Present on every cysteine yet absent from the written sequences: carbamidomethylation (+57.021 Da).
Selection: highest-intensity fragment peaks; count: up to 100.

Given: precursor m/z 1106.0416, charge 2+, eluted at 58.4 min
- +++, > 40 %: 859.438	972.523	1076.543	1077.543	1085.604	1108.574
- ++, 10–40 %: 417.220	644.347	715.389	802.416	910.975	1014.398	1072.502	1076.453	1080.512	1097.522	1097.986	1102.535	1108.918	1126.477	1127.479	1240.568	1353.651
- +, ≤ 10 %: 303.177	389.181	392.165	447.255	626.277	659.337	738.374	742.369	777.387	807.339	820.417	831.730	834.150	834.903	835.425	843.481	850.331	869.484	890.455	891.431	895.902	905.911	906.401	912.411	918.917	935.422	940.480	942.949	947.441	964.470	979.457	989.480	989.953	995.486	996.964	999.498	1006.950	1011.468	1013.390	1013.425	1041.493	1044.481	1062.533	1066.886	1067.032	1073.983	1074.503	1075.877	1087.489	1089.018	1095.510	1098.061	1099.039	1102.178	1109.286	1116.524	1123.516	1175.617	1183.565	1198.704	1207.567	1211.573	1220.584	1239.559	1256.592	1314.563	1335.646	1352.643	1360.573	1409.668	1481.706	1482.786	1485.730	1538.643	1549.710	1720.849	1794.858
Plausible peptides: {"MM(+15.99)IVDDEYIIIGSANINQR": "70%", "M(+15.99)MIVDDEYIIIGSANINQR": "30%"}
Measured neutral mass: 2210.069 Da
Peak assignments under the best match: 303.177 (y2) | 392.165 (b3) | 417.220 (y3) | 644.347 (y5) | 715.389 (y6) | 802.416 (y7) | 850.331 (b7) | 859.438 (y8) | 972.523 (y9) | 1013.390 (b8) | 1085.604 (y10) | 1097.522 (precursor-NH3++) | 1126.477 (b9) | 1211.573 (a10) | 1239.559 (b10) | 1352.643 (b11) | 1353.651 (b11 13C) | 1409.668 (b12) | 1720.849 (y15) | 1794.858 (b16)

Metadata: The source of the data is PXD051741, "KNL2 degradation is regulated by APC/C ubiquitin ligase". Species of origin: Arabidopsis thaliana. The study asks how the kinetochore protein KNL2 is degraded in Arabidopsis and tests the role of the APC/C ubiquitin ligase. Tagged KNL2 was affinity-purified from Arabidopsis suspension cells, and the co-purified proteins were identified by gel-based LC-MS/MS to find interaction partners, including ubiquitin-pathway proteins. Proteins were cut into peptides with trypsin. Spectra from maXis.